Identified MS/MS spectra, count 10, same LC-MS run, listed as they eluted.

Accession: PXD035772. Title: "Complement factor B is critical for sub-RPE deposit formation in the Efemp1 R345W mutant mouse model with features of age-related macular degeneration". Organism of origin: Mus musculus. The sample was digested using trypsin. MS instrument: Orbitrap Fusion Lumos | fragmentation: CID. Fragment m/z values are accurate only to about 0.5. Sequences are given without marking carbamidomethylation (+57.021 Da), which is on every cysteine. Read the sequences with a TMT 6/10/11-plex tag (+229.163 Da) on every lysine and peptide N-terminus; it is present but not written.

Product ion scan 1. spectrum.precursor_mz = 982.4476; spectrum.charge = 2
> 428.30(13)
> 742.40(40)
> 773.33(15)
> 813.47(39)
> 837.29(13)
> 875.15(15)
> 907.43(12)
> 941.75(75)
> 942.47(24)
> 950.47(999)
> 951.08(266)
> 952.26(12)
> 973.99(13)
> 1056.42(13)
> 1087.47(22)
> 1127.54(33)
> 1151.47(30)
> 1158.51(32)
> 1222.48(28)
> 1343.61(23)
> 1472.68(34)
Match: M(+15.99)DESEANEAPAGEAAAR (90%)
Formula: C75[13C]4H127N22[15N]O33S
Explained peaks: [(742.40, "y8"), (813.47, "y9 +A"), (942.47, "y10 +E"), (1127.54, "y12 +AN"), (1343.61, "y14 +SE"), (1472.68, "y15 +E"), (837.29, "b5"), (1151.47, "b8 +ANE"), (1222.48, "b9 +A")]

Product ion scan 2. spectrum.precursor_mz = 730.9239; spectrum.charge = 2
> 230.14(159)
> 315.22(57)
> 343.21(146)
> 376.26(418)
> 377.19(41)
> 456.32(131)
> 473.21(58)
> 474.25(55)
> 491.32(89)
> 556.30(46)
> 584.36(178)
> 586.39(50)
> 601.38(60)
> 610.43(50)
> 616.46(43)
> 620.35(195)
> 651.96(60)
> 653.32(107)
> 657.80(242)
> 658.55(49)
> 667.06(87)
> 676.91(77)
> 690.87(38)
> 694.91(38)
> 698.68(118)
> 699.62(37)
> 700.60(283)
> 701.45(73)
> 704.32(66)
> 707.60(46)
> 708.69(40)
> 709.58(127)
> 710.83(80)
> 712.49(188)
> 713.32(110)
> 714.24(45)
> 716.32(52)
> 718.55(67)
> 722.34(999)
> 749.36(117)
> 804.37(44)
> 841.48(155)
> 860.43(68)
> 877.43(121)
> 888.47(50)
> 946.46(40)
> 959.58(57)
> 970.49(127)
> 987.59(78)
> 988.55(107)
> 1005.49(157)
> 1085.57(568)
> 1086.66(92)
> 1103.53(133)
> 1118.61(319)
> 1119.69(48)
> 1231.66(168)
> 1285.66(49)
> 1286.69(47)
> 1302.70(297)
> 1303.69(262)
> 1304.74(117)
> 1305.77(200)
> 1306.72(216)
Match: LLQQEEDK (99%)
Formula: C58[13C]8H111N13[15N]2O21
Explained peaks: [(376.26, "y1 +K"), (491.32, "y2 +D"), (620.35, "y3 +E"), (749.36, "y4 +E"), (877.43, "y5 +Q"), (1005.49, "y6 +Q"), (1118.61, "y7 +L"), (343.21, "b1 +L"), (456.32, "b2 +L"), (584.36, "b3 +Q"), (712.49, "b4 +Q"), (841.48, "b5 +E"), (970.49, "b6 +E"), (1085.57, "b7 +D"), (473.21, "y2-18"), (860.43, "y5-17"), (987.59, "y6-18"), (988.55, "y6-17"), (315.22, "a1"), (556.30, "a3"), (722.34, "p-18^2+"), (377.19, "y1 iso1"), (713.32, "b4 iso1"), (1086.66, "b7 iso1"), (1119.69, "y7 iso1")]

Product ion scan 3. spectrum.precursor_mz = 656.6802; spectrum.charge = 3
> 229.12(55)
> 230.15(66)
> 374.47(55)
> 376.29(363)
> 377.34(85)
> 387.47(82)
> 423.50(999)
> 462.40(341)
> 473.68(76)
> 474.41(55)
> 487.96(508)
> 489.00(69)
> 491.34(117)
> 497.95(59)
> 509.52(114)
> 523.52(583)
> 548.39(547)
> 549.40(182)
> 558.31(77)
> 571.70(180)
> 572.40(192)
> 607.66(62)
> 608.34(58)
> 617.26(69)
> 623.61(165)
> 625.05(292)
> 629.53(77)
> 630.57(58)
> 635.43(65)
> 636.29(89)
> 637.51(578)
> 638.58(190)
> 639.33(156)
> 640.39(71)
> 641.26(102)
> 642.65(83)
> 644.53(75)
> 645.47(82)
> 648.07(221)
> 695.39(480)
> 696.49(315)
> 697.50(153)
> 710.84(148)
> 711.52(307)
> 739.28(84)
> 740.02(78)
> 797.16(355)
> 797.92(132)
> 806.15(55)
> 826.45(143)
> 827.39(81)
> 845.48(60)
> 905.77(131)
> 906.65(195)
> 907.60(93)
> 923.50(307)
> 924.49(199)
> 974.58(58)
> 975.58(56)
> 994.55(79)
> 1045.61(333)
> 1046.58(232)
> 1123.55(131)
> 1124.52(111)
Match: RVGTSDEAPMFGDK (99%)
Formula: C79[13C]8H140N20[15N]2O27S
Explained peaks: [(376.29, "y1 +K"), (491.34, "y2 +D"), (548.39, "y3 +G"), (695.39, "y4 +F"), (826.45, "y5 +M"), (923.50, "y6 +P"), (462.40, "y6^2+"), (994.55, "y7 +A"), (497.95, "y7^2+"), (1123.55, "y8 +E"), (845.48, "b6"), (423.50, "b6^2+"), (974.58, "b7 +E"), (487.96, "b7^2+"), (1045.61, "b8 +A"), (523.52, "b8^2+"), (571.70, "b9^2+ +P"), (637.51, "b10^2+ +M"), (710.84, "b11^2+ +F"), (739.28, "b12^2+ +G"), (797.16, "b13^2+ +D"), (377.34, "y1 iso1"), (549.40, "y3 iso1"), (827.39, "y5 iso1"), (924.49, "y6 iso1"), (1046.58, "b8 iso1"), (1124.52, "y8 iso1")]

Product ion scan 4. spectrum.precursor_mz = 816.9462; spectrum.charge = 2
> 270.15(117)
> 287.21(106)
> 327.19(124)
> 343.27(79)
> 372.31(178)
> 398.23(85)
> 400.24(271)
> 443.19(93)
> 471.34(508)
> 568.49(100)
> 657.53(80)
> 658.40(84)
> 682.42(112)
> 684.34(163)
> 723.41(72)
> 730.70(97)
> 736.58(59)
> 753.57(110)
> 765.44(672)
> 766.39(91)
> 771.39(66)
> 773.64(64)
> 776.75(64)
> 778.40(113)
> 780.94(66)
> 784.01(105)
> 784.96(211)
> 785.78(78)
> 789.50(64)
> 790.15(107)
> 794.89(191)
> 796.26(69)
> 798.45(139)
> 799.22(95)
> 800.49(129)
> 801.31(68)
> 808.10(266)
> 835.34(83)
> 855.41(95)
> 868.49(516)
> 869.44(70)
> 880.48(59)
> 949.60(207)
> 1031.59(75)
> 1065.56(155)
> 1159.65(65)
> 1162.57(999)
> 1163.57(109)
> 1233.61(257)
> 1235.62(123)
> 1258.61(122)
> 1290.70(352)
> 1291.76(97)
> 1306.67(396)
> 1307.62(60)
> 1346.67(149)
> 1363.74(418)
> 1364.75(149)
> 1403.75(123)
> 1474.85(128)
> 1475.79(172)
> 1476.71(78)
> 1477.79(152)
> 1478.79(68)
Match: GLAPGQDYQVTVR (99%)
Formula: C69[13C]4H118N19[15N]O22
Explained peaks: [(765.44, "y6"), (880.48, "y7 +D"), (1065.56, "y9 +GQ"), (1162.57, "y10 +P"), (1233.61, "y11 +A"), (1346.67, "y12 +L"), (287.21, "b1 +G"), (400.24, "b2 +L"), (471.34, "b3 +A"), (568.49, "b4 +P"), (753.57, "b6 +GQ"), (868.49, "b7 +D"), (1031.59, "b8 +Y"), (1159.65, "b9 +Q"), (1258.61, "b10 +V"), (372.31, "a2"), (443.19, "a3"), (808.10, "p-18^2+"), (766.39, "y6 iso1"), (869.44, "b7 iso1"), (1163.57, "y10 iso1")]

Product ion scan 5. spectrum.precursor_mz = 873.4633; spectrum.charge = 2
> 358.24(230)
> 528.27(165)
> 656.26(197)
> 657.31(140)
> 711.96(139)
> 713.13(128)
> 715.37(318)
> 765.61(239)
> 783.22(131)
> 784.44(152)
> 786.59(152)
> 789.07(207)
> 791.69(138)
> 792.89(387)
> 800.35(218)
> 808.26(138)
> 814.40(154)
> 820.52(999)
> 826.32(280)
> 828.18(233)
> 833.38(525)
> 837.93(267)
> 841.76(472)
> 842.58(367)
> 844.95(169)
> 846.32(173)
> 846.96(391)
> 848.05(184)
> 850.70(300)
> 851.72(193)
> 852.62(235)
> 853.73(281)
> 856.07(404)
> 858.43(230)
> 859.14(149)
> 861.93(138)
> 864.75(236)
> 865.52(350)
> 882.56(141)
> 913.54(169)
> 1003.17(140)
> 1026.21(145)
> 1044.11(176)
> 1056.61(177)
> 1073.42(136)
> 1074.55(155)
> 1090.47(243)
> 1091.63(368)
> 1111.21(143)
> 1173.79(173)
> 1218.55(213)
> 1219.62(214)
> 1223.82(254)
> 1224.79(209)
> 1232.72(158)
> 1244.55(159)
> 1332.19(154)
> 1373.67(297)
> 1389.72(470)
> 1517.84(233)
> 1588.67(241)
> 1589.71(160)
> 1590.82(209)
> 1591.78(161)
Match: QGLQGSLCVAEQAR (90%)
Formula: C69[13C]4H125N22[15N]O24S
Explained peaks: [(833.38, "y7"), (1090.47, "y10 +GSL"), (1218.55, "y11 +Q"), (358.24, "b1 +Q"), (528.27, "b3 +GL"), (800.35, "b6 +QGS"), (913.54, "b7 +L"), (1056.61, "b8-17"), (656.26, "b4 or y6-17"), (1073.42, "b8 or y10-17"), (864.75, "p-18^2+")]

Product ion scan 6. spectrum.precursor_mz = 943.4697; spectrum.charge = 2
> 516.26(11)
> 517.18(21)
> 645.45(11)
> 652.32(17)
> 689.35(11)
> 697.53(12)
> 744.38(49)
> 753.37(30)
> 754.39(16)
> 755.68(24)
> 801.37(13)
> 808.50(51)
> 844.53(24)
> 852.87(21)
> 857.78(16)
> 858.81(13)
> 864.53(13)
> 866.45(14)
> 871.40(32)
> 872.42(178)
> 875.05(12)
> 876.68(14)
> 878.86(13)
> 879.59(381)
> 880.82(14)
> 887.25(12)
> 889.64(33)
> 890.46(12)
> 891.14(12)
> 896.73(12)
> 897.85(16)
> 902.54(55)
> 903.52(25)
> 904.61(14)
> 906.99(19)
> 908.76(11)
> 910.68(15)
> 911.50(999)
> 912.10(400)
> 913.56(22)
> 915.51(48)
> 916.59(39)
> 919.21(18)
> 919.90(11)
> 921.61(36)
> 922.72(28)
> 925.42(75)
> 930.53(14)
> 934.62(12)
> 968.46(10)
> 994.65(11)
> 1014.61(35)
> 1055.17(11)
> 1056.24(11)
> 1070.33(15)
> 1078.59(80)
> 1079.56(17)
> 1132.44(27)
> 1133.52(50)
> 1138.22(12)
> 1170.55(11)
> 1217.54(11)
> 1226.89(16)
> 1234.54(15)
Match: AM(+15.99)GFTPLDM(+15.99)GSLASAR (90%)
Formula: C77[13C]4H133N20[15N]O26S2
Explained peaks: [(517.18, "y5"), (808.50, "y8 +M(+15.99)GS"), (1133.52, "y11 +PLD"), (753.37, "b5"), (1078.59, "b8 +PLD"), (754.39, "b5 iso1"), (1079.56, "b8 iso1")]

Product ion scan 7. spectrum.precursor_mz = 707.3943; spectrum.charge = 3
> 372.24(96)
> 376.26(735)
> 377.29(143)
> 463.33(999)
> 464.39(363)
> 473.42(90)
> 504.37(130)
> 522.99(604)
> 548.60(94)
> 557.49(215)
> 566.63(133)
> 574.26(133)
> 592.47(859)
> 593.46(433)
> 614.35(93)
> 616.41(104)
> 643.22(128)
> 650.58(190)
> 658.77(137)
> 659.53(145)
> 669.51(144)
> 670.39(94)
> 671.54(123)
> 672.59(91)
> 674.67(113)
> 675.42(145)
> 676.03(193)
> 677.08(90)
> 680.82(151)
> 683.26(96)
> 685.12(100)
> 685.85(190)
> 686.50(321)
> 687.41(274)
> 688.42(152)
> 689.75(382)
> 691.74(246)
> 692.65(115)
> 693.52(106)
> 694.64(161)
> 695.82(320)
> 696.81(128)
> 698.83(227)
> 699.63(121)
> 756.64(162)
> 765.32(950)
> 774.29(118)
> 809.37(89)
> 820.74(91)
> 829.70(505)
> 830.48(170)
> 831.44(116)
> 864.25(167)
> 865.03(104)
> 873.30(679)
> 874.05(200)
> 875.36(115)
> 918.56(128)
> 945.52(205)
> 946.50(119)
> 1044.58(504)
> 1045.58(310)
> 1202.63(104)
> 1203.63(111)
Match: SGLENTNVSANVLESK (99%)
Formula: C84[13C]8H156N22[15N]2O32
Explained peaks: [(376.26, "y1 +K"), (463.33, "y2 +S"), (592.47, "y3 +E"), (918.56, "y6 +NVL"), (695.82, "y11^2+"), (874.05, "y14^2+ +LEN"), (616.41, "b4"), (945.52, "b7 +NTN"), (1044.58, "b8 +V"), (522.99, "b8^2+"), (1202.63, "b10 +SA"), (658.77, "b11^2+ +N"), (765.32, "b13^2+ +VL"), (829.70, "b14^2+ +E"), (873.30, "b15^2+ +S"), (557.49, "b9-18^2+"), (377.29, "y1 iso1"), (464.39, "y2 iso1"), (593.46, "y3 iso1"), (946.50, "b7 iso1"), (1045.58, "b8 iso1")]

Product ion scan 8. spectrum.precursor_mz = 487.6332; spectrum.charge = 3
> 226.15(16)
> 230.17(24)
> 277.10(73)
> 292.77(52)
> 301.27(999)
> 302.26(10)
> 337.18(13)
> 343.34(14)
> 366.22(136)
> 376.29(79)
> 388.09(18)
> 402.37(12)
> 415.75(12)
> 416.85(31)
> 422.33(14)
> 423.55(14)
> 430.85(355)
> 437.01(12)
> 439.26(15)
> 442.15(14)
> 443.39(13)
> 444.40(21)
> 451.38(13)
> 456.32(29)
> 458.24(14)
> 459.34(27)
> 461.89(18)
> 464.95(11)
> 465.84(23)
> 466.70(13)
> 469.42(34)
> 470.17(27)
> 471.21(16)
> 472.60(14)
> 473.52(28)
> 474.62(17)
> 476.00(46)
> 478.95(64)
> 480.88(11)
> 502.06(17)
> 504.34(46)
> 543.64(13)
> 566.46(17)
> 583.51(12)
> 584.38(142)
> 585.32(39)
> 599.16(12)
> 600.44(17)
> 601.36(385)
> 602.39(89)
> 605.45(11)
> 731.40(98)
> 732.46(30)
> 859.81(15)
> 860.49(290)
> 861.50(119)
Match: LIQFEPQK (99%)
Formula: C63[13C]8H115N13[15N]2O17
Explained peaks: [(376.29, "y1 +K"), (504.34, "y2 +Q"), (601.36, "y3 +P"), (301.27, "y3^2+"), (456.32, "b2 +LI"), (584.38, "b3 +Q"), (731.40, "b4 +F"), (860.49, "b5 +E"), (430.85, "b5^2+"), (585.32, "b3 iso1"), (602.39, "y3 iso1"), (732.46, "b4 iso1"), (861.50, "b5 iso1")]

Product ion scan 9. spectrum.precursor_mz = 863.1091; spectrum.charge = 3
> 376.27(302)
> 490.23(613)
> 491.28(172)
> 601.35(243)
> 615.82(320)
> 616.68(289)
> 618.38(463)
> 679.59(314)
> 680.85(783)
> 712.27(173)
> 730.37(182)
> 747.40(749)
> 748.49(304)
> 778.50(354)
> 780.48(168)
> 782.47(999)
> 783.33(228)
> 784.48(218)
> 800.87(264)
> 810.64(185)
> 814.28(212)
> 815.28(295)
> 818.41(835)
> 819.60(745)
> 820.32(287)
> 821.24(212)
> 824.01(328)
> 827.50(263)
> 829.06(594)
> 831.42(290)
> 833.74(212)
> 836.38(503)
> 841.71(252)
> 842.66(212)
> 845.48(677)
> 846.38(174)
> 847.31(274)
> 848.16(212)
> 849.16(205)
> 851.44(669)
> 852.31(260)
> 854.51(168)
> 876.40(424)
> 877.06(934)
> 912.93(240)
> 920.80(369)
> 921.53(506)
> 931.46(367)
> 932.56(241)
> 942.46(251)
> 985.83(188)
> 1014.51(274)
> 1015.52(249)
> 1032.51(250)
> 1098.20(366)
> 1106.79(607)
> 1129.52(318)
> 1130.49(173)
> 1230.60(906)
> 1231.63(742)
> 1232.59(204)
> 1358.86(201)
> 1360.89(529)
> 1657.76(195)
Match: GIGCYAYDTPDLTLAEQNK (99%)
Formula: C108[13C]8H181N25[15N]2O37S
Explained peaks: [(376.27, "y1 +K"), (490.23, "y2 +N"), (618.38, "y3 +Q"), (747.40, "y4 +E"), (818.41, "y5 +A"), (931.46, "y6 +L"), (1032.51, "y7 +T"), (679.59, "y10^2+ +PDL"), (780.48, "b5"), (851.44, "b6 +A"), (1014.51, "b7 +Y"), (1129.52, "b8 +D"), (1230.60, "b9 +T"), (615.82, "b9^2+"), (778.50, "b12^2+ +PDL"), (829.06, "b13^2+ +T"), (920.80, "b15^2+ +LA"), (1106.79, "b18^2+ +EQN"), (601.35, "y3-17"), (876.40, "b14-18^2+"), (730.37, "y4-17 or y11^2+"), (985.83, "b16^2+ or y15^2+"), (491.28, "y2 iso1"), (748.49, "y4 iso1"), (852.31, "b6 iso1"), (932.56, "y6 iso1"), (1130.49, "b8 iso1"), (1231.63, "b9 iso1")]

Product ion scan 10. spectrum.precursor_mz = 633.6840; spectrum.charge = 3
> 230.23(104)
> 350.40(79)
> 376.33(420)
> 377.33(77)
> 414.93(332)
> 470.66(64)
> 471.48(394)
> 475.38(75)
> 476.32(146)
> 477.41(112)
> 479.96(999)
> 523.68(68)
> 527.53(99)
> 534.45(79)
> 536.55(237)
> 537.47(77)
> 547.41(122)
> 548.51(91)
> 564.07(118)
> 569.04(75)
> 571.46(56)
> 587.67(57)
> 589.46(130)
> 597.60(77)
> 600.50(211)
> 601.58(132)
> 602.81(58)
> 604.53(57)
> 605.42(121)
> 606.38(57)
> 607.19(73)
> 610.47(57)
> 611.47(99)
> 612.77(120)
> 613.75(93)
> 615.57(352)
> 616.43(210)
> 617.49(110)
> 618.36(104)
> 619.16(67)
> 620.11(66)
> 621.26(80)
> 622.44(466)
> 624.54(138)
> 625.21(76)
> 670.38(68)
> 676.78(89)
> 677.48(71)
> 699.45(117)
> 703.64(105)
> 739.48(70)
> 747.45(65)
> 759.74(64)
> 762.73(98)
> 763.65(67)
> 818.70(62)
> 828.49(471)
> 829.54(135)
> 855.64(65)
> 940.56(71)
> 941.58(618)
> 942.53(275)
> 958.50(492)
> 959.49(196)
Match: EIQVELPNLSATEAR (99%)
Formula: C79[13C]4H140N21[15N]O28
Explained peaks: [(476.32, "y4"), (547.41, "y5 +A"), (747.45, "y7 +LS"), (958.50, "y9 +PN"), (479.96, "y9^2+"), (536.55, "y10^2+ +L"), (699.45, "b4"), (828.49, "b5 +E"), (414.93, "b5^2+"), (941.58, "b6 +L"), (676.78, "b10^2+"), (940.56, "y9-18"), (527.53, "y10-18^2+"), (624.54, "b9-18^2+"), (703.64, "b11-18^2+"), (471.48, "b6^2+ or y9-17^2+"), (829.54, "b5 iso1"), (942.53, "b6 iso1"), (959.49, "y9 iso1")]